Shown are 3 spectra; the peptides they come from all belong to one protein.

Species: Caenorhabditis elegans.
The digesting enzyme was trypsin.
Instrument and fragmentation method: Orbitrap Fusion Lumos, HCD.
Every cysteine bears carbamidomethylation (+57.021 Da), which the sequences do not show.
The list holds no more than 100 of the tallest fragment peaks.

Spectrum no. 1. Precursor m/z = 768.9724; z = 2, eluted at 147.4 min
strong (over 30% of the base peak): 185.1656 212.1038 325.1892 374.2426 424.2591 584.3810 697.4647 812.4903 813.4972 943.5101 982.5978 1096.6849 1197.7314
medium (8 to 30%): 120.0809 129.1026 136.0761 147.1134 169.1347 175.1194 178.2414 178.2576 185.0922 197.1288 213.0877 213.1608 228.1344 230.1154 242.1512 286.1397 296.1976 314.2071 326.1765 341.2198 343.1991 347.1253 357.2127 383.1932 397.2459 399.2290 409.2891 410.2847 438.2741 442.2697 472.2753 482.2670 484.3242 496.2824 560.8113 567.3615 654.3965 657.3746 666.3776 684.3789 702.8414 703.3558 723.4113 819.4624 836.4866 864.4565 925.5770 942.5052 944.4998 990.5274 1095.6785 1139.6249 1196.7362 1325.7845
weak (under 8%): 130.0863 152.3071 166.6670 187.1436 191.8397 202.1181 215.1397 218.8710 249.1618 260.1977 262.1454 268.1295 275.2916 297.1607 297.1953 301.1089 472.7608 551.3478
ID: VLQTLGIDLPINIK
Conf.: almost certain, 99%
Other contenders: none close
Peak assignments:
129.1026  y1-H2O+
130.0863  y1-NH3+
147.1134  y1+
185.1656  a2+
213.1608  b2+
260.1977  y2+
286.1397  int GID
325.1892  int PIN
341.2198  b3+
343.1991  int LQT
357.2127  y3-NH3+
374.2426  y3+
399.2290  int LGID
424.2591  b4-H2O+
438.2741  int LPIN
442.2697  b4+
584.3810  y5+
697.4647  y6+
812.4903  y7+
813.4972  y7+ M+1
925.5770  y8+
982.5978  y9+
1095.6785  y10+
1196.7362  y11+

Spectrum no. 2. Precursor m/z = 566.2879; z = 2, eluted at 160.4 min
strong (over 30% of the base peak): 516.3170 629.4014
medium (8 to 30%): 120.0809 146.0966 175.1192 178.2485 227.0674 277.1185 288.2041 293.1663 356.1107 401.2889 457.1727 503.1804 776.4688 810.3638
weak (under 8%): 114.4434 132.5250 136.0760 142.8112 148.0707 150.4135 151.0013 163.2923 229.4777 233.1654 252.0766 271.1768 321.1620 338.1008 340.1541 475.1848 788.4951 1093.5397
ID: [-17.0265]-QDEFIDLLR
Conf.: almost certain, 99%
Other contenders: none close
Peak assignments:
120.0809  imm(F)
175.1192  y1+
227.0674  b2+
271.1768  y2-NH3+
277.1185  int EF
288.2041  y2+
338.1008  b3-H2O+
356.1107  b3+
401.2889  y3+
475.1848  a4+
503.1804  b4+
516.3170  y4+
629.4014  y5+
776.4688  y6+

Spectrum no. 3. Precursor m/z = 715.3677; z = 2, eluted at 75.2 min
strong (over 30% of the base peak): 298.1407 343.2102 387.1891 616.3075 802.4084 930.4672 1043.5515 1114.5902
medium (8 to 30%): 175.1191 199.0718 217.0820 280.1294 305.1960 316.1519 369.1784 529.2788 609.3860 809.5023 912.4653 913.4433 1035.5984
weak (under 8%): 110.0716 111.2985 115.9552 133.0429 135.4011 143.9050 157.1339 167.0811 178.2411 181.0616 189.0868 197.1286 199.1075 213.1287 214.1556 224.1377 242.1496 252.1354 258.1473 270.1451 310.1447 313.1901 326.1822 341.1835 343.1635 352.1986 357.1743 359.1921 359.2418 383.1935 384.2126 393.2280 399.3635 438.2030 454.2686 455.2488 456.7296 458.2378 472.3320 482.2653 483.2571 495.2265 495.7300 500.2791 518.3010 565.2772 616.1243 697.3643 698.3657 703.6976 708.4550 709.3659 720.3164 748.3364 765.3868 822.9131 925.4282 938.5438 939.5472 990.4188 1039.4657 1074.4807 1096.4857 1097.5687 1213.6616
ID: ESVAIQSVSADPAR
Conf.: almost certain, 99%
Other contenders: none close
Peak assignments:
175.1191  y1+
189.0868  a2+
199.0718  b2-H2O+
217.0820  b2+
258.1473  int SVA
298.1407  b3-H2O+
313.1901  int AIQ
316.1519  b3+
326.1822  y3-NH3+
343.2102  y3+
359.1921  a4+
369.1784  b4-H2O+
387.1891  b4+
456.7296  y9-H2O++
458.2378  y4+
482.2653  b5-H2O+
529.2788  y5+
616.3075  y6+
802.4084  y8+
912.4653  y9-H2O+
913.4433  y9-NH3+
930.4672  y9+
1043.5515  y10+
1097.5687  y11-NH3+
1114.5902  y11+
1213.6616  y12+
Probably mixed in: QIQEHEQNTPETVHLIAR [z=3] - b2+ 242.1496, y3+ 359.2418, y5+ 609.3860, y6+ 708.4550, y7+ 809.5023, y8+ 938.5438, y9+ 1035.5984

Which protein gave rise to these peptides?
Peptidase M20 dimerisation domain-containing protein (CELE_Y71H2AM.11, Q9BL46).

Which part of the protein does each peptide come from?
QDEFIDLLR (15-23), ESVAIQSVSADPAR (24-37), VLQTLGIDLPINIK (146-159).

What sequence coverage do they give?
Sequence coverage is 8% (37 of 472 residues).